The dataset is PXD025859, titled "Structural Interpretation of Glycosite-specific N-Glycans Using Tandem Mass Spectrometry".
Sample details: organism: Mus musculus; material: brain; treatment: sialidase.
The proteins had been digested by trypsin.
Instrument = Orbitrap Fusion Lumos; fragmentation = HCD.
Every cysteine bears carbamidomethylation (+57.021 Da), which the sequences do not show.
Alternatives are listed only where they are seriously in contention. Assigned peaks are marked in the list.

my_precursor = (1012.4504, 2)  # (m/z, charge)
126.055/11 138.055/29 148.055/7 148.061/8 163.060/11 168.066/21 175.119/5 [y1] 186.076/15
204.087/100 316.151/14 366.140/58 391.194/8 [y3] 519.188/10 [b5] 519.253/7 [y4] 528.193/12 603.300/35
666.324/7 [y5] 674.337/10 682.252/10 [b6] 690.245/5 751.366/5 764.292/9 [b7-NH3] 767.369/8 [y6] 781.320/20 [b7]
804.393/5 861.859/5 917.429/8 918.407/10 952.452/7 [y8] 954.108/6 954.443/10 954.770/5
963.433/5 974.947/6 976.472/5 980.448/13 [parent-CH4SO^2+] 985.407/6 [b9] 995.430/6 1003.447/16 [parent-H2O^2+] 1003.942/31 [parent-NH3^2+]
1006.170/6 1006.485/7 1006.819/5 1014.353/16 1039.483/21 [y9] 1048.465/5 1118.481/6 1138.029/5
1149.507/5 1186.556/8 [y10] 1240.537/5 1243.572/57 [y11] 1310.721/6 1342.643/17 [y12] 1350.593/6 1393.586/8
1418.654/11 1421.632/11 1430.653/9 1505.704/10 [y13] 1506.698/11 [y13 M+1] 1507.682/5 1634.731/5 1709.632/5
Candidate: M[Oxidation]AGNEYVGFSNATFQSER
Est. probability: 99%
Modifications: oxidation on M1; Molecular formula: C86H126N24O31S; Calculated monoisotopic mass: 2022.8742 Da; Matched intensity: 34%; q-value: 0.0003